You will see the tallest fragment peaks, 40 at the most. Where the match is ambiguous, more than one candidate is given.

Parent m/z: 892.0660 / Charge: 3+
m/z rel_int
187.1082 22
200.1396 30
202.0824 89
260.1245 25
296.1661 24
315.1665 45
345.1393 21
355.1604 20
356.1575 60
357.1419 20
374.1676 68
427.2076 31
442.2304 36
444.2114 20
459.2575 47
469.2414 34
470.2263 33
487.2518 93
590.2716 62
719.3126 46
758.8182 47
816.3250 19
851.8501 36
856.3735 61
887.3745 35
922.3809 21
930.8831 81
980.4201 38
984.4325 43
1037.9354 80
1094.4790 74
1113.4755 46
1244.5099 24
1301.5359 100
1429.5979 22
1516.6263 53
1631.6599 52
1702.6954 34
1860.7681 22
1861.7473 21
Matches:
  TASNIIDVSAADSQGMEQHEYMDR(+6): 0.99
Calculated monoisotopic mass: 2673.1742 Da
Precursor error: +0.7 ppm
Explained intensity: 92%
Backbone bonds with an ion: 20 of 23
Observed mass: 2673.176 Da
Residues whose order the peaks leave open: T1-S3, D23-R24
Assigned peaks: 187.1082 -> internal-VS, 202.0824 -> internal-SN, 260.1245 -> b3, 296.1661 -> y2, 315.1665 -> internal-SNI, 345.1393 -> internal-SAAD, 356.1575 -> b4-H2O, 357.1419 -> b4-NH3, 374.1676 -> b4, 427.2076 -> y3, 459.2575 -> a5, 469.2414 -> b5-H2O, 470.2263 -> b5-NH3, 487.2518 -> b5, 590.2716 -> y4, 719.3126 -> y5, 758.8182 -> y12^2+, 816.3250 -> y13^2+, 851.8501 -> y14^2+, 856.3735 -> y6, 887.3745 -> y15^2+, 930.8831 -> y16^2+, 980.4201 -> y17^2+, 984.4325 -> y7, 1037.9354 -> y18^2+, 1094.4790 -> y19^2+, 1113.4755 -> y8, 1244.5099 -> y9, 1301.5359 -> y10, 1429.5979 -> y11, 1516.6263 -> y12, 1631.6599 -> y13, 1702.6954 -> y14, 1860.7681 -> y16

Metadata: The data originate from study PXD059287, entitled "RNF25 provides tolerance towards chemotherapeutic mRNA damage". Sample from Homo sapiens. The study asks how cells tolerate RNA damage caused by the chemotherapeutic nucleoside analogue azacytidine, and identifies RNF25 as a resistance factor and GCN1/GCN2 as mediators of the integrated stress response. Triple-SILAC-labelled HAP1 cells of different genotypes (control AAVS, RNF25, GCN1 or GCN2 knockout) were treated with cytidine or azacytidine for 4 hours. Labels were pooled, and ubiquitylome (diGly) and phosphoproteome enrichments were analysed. Sample details: strain: HAP1; material: cells; dose: 5 µM; time: 4 hours; extract: diGly (ubiquitin remnant) peptide enrichment. Enzyme: trypsin. Instrument used: Q Exactive Plus. Fragmentation used: HCD.